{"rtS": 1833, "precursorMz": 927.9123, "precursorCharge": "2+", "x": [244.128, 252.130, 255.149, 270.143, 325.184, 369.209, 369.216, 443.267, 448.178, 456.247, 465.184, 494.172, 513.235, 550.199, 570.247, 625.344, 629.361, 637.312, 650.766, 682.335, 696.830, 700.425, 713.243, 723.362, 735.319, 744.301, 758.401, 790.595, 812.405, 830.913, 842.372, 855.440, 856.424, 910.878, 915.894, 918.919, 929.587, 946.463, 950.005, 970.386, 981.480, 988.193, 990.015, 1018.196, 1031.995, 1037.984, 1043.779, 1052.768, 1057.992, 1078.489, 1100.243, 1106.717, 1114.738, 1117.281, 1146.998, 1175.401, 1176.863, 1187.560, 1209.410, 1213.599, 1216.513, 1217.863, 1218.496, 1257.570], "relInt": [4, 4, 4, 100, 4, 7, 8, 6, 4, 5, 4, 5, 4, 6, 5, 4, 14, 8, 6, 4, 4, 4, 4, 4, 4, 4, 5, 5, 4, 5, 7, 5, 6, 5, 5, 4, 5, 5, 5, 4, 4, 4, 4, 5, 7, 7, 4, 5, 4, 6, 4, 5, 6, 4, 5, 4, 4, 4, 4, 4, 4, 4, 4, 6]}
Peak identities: y3 270.14, y4 369.22, y5 456.25, b5 550.20, b12²⁺ 650.77, precursor-H2O²⁺ 918.92
Rank 1: (-17.03)-QMSYGYDEKSAGVSVPGP
Reliability: 0.90
Not ruled out: none close
Elemental formula: C81H119N19O29S
Calculated mass: 1853.8142 Da
Precursor mass error: -2.2 ppm
Bond coverage: 5 of 17
Measured neutral mass: 1853.810 Da

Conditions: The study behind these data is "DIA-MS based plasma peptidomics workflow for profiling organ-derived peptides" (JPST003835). Taxon: Mus musculus. Which protease was used? None; the peptides were measured undigested. These spectra were measured on timsTOF HT.